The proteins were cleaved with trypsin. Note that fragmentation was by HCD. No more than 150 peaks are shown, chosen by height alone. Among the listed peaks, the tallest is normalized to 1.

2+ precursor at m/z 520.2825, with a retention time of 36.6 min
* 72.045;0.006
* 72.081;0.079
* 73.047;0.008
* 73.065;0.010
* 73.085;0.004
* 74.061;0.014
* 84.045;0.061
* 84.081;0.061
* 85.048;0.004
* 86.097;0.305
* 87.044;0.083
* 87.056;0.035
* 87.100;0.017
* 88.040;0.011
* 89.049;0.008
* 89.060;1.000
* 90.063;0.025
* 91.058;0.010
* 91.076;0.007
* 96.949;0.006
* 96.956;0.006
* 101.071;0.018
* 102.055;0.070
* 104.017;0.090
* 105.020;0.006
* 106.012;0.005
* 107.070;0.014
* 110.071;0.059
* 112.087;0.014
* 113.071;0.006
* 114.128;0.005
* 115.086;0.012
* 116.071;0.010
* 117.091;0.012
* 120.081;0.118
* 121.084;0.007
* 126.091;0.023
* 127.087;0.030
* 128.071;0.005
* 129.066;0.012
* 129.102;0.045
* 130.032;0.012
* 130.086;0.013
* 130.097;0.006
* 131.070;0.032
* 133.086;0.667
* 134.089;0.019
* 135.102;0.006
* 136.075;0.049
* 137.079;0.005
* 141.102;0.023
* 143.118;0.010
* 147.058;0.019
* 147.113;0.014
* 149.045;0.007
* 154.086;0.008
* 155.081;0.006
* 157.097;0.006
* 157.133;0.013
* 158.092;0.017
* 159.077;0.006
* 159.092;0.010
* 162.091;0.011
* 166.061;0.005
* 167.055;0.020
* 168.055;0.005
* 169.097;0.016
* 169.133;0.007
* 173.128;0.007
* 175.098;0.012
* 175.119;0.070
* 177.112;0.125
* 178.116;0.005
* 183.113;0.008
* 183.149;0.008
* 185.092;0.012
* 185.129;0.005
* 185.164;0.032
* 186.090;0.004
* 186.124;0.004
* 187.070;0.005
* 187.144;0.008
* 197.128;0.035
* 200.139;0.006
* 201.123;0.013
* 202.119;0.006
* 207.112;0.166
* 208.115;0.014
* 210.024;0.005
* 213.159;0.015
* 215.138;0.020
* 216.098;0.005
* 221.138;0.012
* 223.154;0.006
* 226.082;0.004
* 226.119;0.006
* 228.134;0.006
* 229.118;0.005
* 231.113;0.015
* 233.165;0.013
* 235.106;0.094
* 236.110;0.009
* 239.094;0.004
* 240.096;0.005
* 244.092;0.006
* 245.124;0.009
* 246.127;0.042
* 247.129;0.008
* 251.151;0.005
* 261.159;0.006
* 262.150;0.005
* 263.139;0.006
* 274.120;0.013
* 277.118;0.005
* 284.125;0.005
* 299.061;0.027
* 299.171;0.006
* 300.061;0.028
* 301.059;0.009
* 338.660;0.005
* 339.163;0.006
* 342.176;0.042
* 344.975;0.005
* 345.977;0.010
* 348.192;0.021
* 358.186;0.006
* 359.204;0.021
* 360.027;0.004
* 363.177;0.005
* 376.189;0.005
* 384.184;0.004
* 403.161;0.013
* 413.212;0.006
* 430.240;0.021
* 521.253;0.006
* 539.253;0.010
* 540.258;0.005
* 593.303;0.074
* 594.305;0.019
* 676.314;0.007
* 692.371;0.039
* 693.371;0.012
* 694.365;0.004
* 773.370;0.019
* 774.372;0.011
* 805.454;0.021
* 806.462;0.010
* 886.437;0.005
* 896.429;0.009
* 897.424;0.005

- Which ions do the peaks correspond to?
  175.119 y1
262.150 y2
359.204 y3
430.240 y4
593.303 y5
692.371 y6
805.454 y7
235.106 b2
348.192 b3
158.092 y1-NH3
245.124 y2-NH3
342.176 y3-NH3
413.212 y4-NH3
207.112 a2
72.081 Imm-V
86.097 Imm-L/I
112.087 Imm-R-NH3
120.081 Imm-F
136.075 Imm-Y
73.085 Imm-V M+1
87.100 Imm-L/I M+1
121.084 Imm-F M+1
137.079 Imm-Y M+1
208.115 a2 M+1
236.110 b2 M+1
594.305 y5 M+1
693.371 y6 M+1
806.462 y7 M+1

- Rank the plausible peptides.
  SFLVYAPSR
Confidence in the match: 0.99

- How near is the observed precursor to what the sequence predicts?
  Error +0.6 ppm vs. calculated m/z 520.2822.